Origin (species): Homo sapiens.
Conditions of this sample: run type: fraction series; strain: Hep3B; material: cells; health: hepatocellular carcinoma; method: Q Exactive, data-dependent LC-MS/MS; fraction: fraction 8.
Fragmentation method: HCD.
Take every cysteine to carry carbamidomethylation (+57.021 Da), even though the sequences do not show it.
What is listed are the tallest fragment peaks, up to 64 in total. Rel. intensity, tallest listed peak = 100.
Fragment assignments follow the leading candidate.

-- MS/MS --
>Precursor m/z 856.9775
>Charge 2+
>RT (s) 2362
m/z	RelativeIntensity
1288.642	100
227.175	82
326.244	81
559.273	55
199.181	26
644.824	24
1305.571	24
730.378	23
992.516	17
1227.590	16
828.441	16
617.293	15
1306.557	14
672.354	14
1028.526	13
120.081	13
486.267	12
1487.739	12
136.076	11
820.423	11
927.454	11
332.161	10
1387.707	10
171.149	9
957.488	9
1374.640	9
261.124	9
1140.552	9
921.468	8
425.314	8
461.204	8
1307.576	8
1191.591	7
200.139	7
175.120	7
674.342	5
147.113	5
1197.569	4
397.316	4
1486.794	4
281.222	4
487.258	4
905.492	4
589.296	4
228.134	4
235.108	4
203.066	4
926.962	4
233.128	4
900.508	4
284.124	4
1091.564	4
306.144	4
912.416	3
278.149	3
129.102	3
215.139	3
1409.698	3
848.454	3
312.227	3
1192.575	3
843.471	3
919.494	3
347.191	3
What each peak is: 1288.642 is y12, 227.175 is b2, 326.244 is b3, 559.273 is y5, 199.181 is a2, 644.824 is y12^2, 828.441 is y8, 617.293 is int. PYAEGV, 672.354 is y6, 1028.526 is y10, 136.076 is imm(Y), 332.161 is int. PYA, 1387.707 is y13, 957.488 is y9, 261.124 is int. PY, 425.314 is b4, 461.204 is int. PYAE, 1191.591 is y11, 200.139 is y2-H2O, 147.113 is y1, 397.316 is a4, 1486.794 is y14, 235.108 is int. YA, 233.128 is int. PY-CO, 129.102 is y1-H2O, 848.454 is p-NH3^2, 312.227 is int. IVV, 347.191 is y3
Putative IDs:
  LIVVPYAEGVIPDEAK: near certain
Protein: Serine/arginine-rich splicing factor 11 (SRSF11, Q05519)
Location: 105-120
Observed mass: 1711.940 Da
Order not shown by the fragments: G9-V10, P12-D13, E14-A15